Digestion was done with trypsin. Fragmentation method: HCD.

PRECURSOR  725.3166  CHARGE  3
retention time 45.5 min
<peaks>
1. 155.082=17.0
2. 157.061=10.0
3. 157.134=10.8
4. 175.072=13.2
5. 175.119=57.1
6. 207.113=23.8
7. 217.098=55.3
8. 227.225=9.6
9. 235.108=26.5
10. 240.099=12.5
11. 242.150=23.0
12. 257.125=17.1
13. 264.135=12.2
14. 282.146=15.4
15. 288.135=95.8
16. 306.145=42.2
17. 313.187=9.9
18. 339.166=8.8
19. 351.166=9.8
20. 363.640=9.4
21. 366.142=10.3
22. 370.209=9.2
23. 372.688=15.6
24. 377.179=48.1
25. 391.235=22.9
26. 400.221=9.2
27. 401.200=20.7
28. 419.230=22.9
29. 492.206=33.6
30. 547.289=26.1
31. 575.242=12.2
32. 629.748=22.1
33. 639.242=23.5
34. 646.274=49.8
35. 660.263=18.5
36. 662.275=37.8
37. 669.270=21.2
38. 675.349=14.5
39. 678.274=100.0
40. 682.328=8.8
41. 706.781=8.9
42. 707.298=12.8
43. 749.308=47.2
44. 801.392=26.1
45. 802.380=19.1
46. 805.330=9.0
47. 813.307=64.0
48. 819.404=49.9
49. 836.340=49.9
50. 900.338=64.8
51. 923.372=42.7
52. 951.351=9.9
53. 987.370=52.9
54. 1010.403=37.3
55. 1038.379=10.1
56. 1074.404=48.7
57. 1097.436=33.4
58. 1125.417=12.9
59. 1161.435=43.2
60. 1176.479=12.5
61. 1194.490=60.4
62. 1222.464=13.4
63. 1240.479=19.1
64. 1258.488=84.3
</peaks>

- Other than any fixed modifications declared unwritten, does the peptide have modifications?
  Yes, it carries oxidation on M17.

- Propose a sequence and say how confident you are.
  FSALQQSGPPSSSSSSM[+15.9949]DSDR (99%)

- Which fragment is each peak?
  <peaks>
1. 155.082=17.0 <GP internal>
2. 157.061=10.0 <SS-H2O internal>
3. 157.134=10.8 <?>
4. 175.072=13.2 <SS internal>
5. 175.119=57.1 <y1>
6. 207.113=23.8 <a2>
7. 217.098=55.3 <b2-H2O>
8. 227.225=9.6 <?>
9. 235.108=26.5 <b2>
10. 240.099=12.5 <?>
11. 242.150=23.0 <LQ internal>
12. 257.125=17.1 <QQ internal>
13. 264.135=12.2 <PPS-H2O internal>
14. 282.146=15.4 <PPS internal>
15. 288.135=95.8 <b3-H2O>
16. 306.145=42.2 <b3>
17. 313.187=9.9 <ALQ internal>
18. 339.166=8.8 <SGPP internal>
19. 351.166=9.8 <?>
20. 363.640=9.4 <y6 2+>
21. 366.142=10.3 <?>
22. 370.209=9.2 <LQQ internal>
23. 372.688=15.6 <?>
24. 377.179=48.1 <y3>
25. 391.235=22.9 <a4>
26. 400.221=9.2 <SALQ internal>
27. 401.200=20.7 <?>
28. 419.230=22.9 <b4>
29. 492.206=33.6 <y4>
30. 547.289=26.1 <b5>
31. 575.242=12.2 <y5-CH4SO>
32. 629.748=22.1 <y12 2+>
33. 639.242=23.5 <y5>
34. 646.274=49.8 <y13-CH4SO 2+>
35. 660.263=18.5 <?>
36. 662.275=37.8 <y6-CH4SO>
37. 669.270=21.2 <y13-H2O 2+>
38. 675.349=14.5 <b6>
39. 678.274=100.0 <y13 2+>
40. 682.328=8.8 <?>
41. 706.781=8.9 <y14 2+>
42. 707.298=12.8 <?>
43. 749.308=47.2 <y7-CH4SO>
44. 801.392=26.1 <b8-H2O>
45. 802.380=19.1 <b8-NH3>
46. 805.330=9.0 <y16-H2O 2+>
47. 813.307=64.0 <y7>
48. 819.404=49.9 <b8>
49. 836.340=49.9 <y8-CH4SO>
50. 900.338=64.8 <y8>
51. 923.372=42.7 <y9-CH4SO>
52. 951.351=9.9 <?>
53. 987.370=52.9 <y9>
54. 1010.403=37.3 <y10-CH4SO>
55. 1038.379=10.1 <?>
56. 1074.404=48.7 <y10>
57. 1097.436=33.4 <y11-CH4SO>
58. 1125.417=12.9 <?>
59. 1161.435=43.2 <y11>
60. 1176.479=12.5 <?>
61. 1194.490=60.4 <y12-CH4SO>
62. 1222.464=13.4 <?>
63. 1240.479=19.1 <y12-H2O>
64. 1258.488=84.3 <y12>
</peaks>